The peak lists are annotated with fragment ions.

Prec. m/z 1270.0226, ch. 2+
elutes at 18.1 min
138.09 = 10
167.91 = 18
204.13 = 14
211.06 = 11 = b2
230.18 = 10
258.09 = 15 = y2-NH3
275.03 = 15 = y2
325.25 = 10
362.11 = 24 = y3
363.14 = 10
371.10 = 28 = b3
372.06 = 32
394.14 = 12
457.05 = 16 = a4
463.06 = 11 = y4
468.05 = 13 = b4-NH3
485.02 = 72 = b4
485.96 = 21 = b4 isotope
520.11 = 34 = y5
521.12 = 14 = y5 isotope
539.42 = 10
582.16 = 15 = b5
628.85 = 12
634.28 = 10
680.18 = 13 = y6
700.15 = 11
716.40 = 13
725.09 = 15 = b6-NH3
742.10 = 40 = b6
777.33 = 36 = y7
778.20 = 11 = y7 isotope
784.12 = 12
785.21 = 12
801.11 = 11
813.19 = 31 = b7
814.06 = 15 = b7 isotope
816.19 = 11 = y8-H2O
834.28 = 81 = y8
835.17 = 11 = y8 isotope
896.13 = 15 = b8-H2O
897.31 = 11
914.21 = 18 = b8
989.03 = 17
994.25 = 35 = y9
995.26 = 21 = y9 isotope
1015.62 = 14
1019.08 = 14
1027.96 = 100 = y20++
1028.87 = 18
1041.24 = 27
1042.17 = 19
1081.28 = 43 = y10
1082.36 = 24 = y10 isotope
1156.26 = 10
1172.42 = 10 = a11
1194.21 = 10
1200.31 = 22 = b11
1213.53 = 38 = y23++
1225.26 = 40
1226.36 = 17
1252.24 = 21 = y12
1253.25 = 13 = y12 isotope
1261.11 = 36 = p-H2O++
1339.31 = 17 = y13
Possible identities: {"LPC[+57.0215]NPC[+57.0215]ATTNASGNSC[+57.0215]GPC[+57.0215]GTSQK": "99%"}
Mods: carbamidomethylation on C3, carbamidomethylation on C6, carbamidomethylation on C16 and carbamidomethylation on C19 | Calculated mass: 2538.0356 Da | Bonds covered: 19 of 23 | Protein's organism: Homo sapiens

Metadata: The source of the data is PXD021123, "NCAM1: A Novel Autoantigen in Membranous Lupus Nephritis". Derived from Homo sapiens. The sample: material: frozen kidney biopsy tissue; extract: IgG co-immunoprecipitation (protein G beads). The digestion used trypsin. Instrument for these spectra: Orbitrap Fusion Lumos. The fragment scans are low resolution (about ±0.5 m/z).